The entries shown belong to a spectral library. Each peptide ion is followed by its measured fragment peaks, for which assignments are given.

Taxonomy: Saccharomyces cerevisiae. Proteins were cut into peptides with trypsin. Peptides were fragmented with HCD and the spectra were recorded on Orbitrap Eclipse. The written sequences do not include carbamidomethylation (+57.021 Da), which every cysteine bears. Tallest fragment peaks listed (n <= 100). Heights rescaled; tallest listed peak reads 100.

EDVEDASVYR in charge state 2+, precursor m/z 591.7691
175.12 15 y1
181.63 36
199.07 16
217.08 31 a2
227.06 28 b2-H2O
229.12 14 internal VE
245.08 44 b2
298.14 27
318.13 14
326.14 23 b3-H2O
328.31 11
338.18 23 y2
344.14 13 b3
359.24 14
410.34 11
524.28 42 y4
545.30 19
595.32 63 y5
708.37 27
710.34 92 y6
821.38 25 y7-H2O
839.39 100 y7
864.42 54
865.43 19
938.45 29 y8
1108.47 13
Est. probability: 0.90

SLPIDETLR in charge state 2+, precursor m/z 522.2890
171.15 3
173.13 49 a2
173.15 2
175.12 4 y1
181.63 4
183.15 34 internal LP-CO
186.17 1
187.11 2
199.18 1
201.12 12 b2
211.14 10 internal LP
215.14 1 internal TL
217.13 2
228.13 1
245.13 1
249.16 1
288.20 1 y2
298.17 1 b3
326.17 4 internal PID
341.17 1
389.25 3 y3
413.23 2 y7-H2O^2
422.16 1
422.18 2
422.23 100 y7^2
422.67 1
438.76 1
455.21 2 internal PIDE
518.29 11 y4
589.29 3
602.36 1
633.32 73 y5
643.31 1
681.34 3
690.30 1
731.40 2
745.33 5
746.40 33 y6
799.43 7
826.44 2 y7-NH3
843.45 75 y7
1115.64 1
Est. probability: 0.99